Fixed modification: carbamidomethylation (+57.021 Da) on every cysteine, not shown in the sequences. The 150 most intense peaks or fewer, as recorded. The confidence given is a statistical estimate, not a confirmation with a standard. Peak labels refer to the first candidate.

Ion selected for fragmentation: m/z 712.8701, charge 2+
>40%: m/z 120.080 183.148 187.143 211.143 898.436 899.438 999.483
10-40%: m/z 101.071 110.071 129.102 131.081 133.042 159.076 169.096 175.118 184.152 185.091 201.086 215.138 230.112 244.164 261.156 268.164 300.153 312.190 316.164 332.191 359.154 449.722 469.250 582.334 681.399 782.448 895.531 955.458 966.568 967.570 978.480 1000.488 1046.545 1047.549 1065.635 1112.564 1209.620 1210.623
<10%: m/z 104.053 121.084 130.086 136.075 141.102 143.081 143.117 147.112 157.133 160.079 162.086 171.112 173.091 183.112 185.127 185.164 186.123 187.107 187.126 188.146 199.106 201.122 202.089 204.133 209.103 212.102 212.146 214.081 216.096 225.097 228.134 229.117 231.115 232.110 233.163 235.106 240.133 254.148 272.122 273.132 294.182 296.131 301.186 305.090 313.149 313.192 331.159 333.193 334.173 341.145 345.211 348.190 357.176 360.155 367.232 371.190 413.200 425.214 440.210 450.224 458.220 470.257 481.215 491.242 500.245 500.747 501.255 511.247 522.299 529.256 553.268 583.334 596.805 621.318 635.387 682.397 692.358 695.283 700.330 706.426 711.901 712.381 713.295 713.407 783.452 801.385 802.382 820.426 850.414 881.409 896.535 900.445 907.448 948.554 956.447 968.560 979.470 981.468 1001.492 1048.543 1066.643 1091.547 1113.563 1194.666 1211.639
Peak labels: y1+ 147.112; y2+ 244.164; y3+ 345.211; y5+ 621.318; y6+ 692.358; y7+ 820.426; y8+ 907.448; y9+ 978.480; b2+ 187.107; b3+ 334.173; y1-H2O+ 129.102; y1-NH3+ 130.086; b2-H2O+ 169.096; b3-H2O+ 316.164; imm Q 101.071; imm F 120.080; imm F isotope 121.084
Peptide: VSFIASQAEFTPK (0.90)
Molecular formula: C66H101N15O20 | Calculated mass: 1423.7347 Da | Matched intensity: 11% | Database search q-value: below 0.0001 | Organism: Nitrospira moscoviensis | Observed mass: 1423.726 Da

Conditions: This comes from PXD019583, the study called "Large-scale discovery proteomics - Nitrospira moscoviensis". Species sampled: Nitrospira moscoviensis. Recorded for this sample: run type: fraction series; strain: M-1; genome: NZ_CP011801.1; material: cells; medium: NOB mineral salts medium with nitrite; setting: membrane bioreactor, steady state; extract: soluble protein fraction, high pH reversed-phase fractionated; fraction: high pH fraction 6. Enzymatic digestion was performed using trypsin. The peptides were measured on Q Exactive.